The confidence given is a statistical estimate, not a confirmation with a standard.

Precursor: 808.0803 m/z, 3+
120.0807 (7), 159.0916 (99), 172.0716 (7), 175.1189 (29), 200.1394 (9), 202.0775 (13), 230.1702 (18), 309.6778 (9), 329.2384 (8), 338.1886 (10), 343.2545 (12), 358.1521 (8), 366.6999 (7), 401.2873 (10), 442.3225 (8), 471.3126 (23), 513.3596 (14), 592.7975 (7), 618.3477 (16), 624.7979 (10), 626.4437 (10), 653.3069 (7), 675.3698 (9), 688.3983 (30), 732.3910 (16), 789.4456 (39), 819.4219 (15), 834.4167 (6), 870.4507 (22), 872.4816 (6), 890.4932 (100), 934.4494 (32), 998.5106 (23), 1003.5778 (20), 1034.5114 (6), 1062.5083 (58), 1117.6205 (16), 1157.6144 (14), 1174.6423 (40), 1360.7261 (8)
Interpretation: [TMT6plex]-LQM[Oxidation]GGSDQWGNITTGTELIR
Match probability: 99%
Modifications: a TMT 6/10/11-plex tag on the N-terminus and oxidation on M3 | Theoretical neutral mass: 2421.2161 Da | Precursor mass error: +1.2 ppm | Explained intensity: 84% | Bond coverage: 16 of 19 | Order not fixed by the main ion series: G15-E17
Labelled peaks: 159.0916 is imm. W | 172.0716 is GN internal | 175.1189 is y1 | 230.1702 is whole tag | 343.2545 is b1 | 358.1521 is WGN internal | 401.2873 is y3 | 471.3126 is b2 | 618.3477 is b3 | 675.3698 is b4 | 688.3983 is y6 | 732.3910 is b5 | 789.4456 is y7 | 819.4219 is b6 | 870.4507 is b7-CH4SO | 872.4816 is y8-H2O | 890.4932 is y8 | 934.4494 is b7 | 998.5106 is b8-CH4SO | 1003.5778 is y9 | 1034.5114 is a8 | 1062.5083 is b8 | 1117.6205 is y10 | 1157.6144 is y11-NH3 | 1174.6423 is y11 | 1360.7261 is y12

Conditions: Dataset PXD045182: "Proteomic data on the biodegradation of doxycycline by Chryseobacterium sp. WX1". This sample is of Chryseobacterium sp. P567 origin. Conditions of this sample: strain: WX1; material: cells; time: 24 h; medium: doxycycline degradation medium. The protease used was trypsin. Spectra were acquired by HCD fragmentation; the instrument was Orbitrap Exploris 480.